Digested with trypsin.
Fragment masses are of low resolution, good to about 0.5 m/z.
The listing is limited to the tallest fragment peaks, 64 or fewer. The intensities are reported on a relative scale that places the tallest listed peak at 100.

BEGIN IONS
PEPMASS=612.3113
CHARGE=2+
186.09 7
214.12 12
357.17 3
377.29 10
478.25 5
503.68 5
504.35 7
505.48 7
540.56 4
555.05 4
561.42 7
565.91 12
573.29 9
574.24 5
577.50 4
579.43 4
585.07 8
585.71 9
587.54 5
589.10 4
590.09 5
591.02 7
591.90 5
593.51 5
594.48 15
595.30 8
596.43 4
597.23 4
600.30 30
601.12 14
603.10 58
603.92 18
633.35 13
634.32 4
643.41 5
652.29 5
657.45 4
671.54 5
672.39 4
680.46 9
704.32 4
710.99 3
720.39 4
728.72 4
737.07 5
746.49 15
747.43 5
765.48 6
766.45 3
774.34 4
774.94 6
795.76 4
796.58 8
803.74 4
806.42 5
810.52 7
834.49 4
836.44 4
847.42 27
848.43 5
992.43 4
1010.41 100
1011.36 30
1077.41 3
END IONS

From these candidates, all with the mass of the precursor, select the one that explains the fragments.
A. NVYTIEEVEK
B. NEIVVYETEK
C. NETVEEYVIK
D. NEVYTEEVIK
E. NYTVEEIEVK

A, NVYTIEEVEK.

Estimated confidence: 0.99
Peak labels: 186.09 = a2, 214.12 = b2, 357.17 = y3-18, 377.29 = b3, 478.25 = b4, 504.35 = y4, 573.29 = b5-18, 603.10 = parent-18^2+, 633.35 = y5, 634.32 = y5 isotope, 720.39 = b6, 746.49 = y6, 747.43 = y6 isotope, 847.42 = y7, 848.43 = y7 isotope, 992.43 = y8-18, 1010.41 = y8, 1011.36 = y8 isotope, 1077.41 = b9